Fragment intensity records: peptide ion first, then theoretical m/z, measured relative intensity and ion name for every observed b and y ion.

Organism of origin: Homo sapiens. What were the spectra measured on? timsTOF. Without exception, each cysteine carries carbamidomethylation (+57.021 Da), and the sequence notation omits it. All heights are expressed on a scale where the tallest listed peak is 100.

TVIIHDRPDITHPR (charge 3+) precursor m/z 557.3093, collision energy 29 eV
201.123  11 "b2"
314.207  9 "b3"
409.231  14 "y3"
418.225  17 "y7^2+"
418.243  5 "b7^2+"
496.275  12 "y8^2+"
524.283  25 "b9^2+"
553.789  20 "y9^2+"
564.350  24 "b5"
622.318  100 "y10^2+"
623.362  15 "y5"
678.860  85 "y11^2+"
679.377  22 "b6"
735.402  76 "y12^2+"
784.936  15 "y13^2+"
835.442  15 "y7"
835.478  13 "b7"

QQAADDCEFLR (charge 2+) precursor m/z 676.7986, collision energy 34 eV
257.124  91 "b2"
288.203  52 "y2"
328.162  23 "b3"
399.199  53 "b4"
435.271  59 "y3"
514.226  74 "b5"
564.314  81 "y4"
724.345  72 "y5"
839.372  82 "y6"
954.399  93 "y7"
1025.436  100 "y8"
1065.394  22 "b9"
1096.473  86 "y9"

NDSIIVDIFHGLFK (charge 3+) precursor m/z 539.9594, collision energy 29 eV
230.077  28 "b2"
317.109  70 "b3"
464.287  54 "y4"
488.766  60 "y8^2+"
538.300  49 "y9^2+"
594.842  82 "y10^2+"
601.346  34 "y5"
651.384  55 "y11^2+"
694.900  100 "y12^2+"
748.414  42 "y6"
861.498  35 "y7"
976.525  45 "y8"
1075.594  40 "y9"
1188.678  43 "y10"

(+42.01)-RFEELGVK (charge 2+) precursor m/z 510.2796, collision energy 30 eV
346.187  15 "b2"
416.287  40 "y4"
475.230  29 "b3"
545.329  8 "y5"
604.273  70 "b4"
674.372  21 "y6"
717.357  26 "b5"
774.378  100 "b6"
821.440  58 "y7"
873.446  31 "b7"

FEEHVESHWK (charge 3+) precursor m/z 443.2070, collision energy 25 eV
333.192  61 "y2"
461.730  88 "y7^2+"
470.251  71 "y3"
526.251  93 "y8^2+"
557.283  56 "y4"
590.773  100 "y9^2+"
686.326  29 "y5"
785.394  36 "y6"
858.363  39 "b7"
922.453  31 "y7"

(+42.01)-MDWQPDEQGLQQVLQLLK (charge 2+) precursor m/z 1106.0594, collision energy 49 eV
260.197  100 "y2"
373.281  61 "y3"
475.165  54 "b3"
501.340  68 "y4"
603.223  44 "b4"
614.424  91 "y5"
969.609  44 "y8"
1129.426  53 "b9"
1139.715  74 "y10"
1267.773  37 "y11"
1608.896  58 "y14"

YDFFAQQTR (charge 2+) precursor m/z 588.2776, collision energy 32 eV
276.167  16 "y2"
279.098  30 "b2"
404.225  17 "y3"
426.166  39 "b3"
532.284  23 "y4"
573.234  10 "b4"
603.321  100 "y5"
644.271  8 "b5"
750.389  40 "y6"
772.330  15 "b6"
897.458  12 "y7"
1012.485  29 "y8"

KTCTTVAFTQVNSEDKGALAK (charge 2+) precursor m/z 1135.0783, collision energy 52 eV
587.388  92 "y6"
592.276  78 "b5"
691.344  48 "b6"
762.381  57 "b7"
909.450  58 "b8"
1032.532  100 "y10"
1351.667  30 "b12"
1360.707  37 "y13"
1507.775  85 "y14"

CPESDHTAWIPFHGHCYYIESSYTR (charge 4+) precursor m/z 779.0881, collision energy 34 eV
414.153  86 "b7^2+"
439.230  55 "y3"
449.672  100 "b8^2+"
526.262  52 "y4"
599.253  100 "b10^2+"
613.294  49 "y5"
739.822  58 "y11^2+"
742.337  39 "y6"
768.333  85 "y12^2+"
836.862  70 "y13^2+"
855.421  34 "y7"
958.923  98 "y15^2+"
1018.484  31 "y8"
1084.415  46 "b9"
1108.505  26 "y17^2+"
1129.962  55 "b18^2+"
1144.023  75 "y18^2+"
1478.637  81 "y11"